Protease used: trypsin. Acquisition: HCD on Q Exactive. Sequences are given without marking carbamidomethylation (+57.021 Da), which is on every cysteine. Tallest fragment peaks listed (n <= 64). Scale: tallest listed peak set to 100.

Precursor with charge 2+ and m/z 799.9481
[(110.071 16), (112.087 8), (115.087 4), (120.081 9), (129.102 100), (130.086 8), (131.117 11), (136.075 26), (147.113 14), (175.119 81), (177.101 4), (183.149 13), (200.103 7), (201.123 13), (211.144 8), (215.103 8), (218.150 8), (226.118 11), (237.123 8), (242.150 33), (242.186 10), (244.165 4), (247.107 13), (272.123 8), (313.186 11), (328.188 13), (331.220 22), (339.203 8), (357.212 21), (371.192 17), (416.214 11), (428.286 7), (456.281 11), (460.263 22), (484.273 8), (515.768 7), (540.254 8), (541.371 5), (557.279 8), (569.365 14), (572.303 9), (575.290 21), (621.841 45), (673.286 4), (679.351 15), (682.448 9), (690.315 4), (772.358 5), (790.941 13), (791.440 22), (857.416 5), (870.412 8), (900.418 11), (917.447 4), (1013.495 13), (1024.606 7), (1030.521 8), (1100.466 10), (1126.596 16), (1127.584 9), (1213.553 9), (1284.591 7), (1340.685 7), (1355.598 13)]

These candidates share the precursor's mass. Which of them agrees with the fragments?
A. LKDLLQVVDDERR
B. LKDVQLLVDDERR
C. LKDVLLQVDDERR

C

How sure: almost certain, 99%
Explained peaks:
112.087: imm. R-NH3
175.119: y1+
215.103: int(DV)
242.150: int(LQ)
242.186: b2+
328.188: int(DVL)
331.220: y2+
339.203: b3-H2O+
357.212: b3+
428.286: a4+
456.281: b4+
460.263: y3+
515.768: y8++
541.371: a5+
557.279: y4-H2O+
569.365: b5+
572.303: y9++
575.290: y4+
621.841: y10++
673.286: y5-NH3+
679.351: y11++
682.448: b6+
690.315: y5+
772.358: y6-NH3+
790.941: precursor-H2O++
791.440: precursor-NH3++
900.418: y7-NH3+
917.447: y7+
1013.495: y8-NH3+
1024.606: b9+
1030.521: y8+
1126.596: y9-NH3+
1340.685: y11-NH3+